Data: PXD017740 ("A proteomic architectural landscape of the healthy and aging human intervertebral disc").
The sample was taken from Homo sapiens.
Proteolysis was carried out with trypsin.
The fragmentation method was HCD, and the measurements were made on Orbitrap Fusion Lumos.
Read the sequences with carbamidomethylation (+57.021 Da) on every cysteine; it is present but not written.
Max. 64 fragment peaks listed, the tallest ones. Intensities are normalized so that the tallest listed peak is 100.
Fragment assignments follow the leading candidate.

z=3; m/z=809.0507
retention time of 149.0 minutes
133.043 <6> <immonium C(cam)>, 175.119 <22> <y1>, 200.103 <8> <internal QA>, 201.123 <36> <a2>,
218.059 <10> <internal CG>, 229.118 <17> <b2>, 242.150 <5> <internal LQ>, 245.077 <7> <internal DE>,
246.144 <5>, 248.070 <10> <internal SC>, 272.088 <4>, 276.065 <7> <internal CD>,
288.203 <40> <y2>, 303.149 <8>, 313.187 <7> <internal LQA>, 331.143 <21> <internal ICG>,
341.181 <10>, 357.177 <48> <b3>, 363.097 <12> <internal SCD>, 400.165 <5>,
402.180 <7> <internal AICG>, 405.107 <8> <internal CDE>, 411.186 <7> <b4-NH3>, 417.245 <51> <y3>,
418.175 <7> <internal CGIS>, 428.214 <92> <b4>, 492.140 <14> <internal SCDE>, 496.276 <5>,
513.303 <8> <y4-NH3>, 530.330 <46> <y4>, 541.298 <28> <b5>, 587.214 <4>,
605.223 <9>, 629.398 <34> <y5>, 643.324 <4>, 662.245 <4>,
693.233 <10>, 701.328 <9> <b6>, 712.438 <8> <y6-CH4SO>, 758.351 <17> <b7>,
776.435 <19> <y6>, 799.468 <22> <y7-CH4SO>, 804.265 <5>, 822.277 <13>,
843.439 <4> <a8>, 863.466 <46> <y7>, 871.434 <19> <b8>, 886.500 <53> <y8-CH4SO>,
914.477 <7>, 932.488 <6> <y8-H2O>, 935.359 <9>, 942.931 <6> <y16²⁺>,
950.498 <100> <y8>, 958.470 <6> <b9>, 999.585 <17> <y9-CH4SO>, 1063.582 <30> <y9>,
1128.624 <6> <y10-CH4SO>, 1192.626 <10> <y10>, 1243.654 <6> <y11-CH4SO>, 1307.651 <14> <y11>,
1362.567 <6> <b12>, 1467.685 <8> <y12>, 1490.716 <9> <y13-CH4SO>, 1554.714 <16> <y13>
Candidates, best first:
1. DLQAICGISCDELSSM[Oxidation]VLELR [99%]
Modifications: oxidation on M16 | Chemical formula: C99H169N27O37S3 | Calculated monoisotopic mass: 2424.1335 Da | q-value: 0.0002 | Source protein: Thrombospondin-1 (THBS1, P07996) | Residues: 265-285 | Species: Homo sapiens | Stretches of unproven order: D1-L2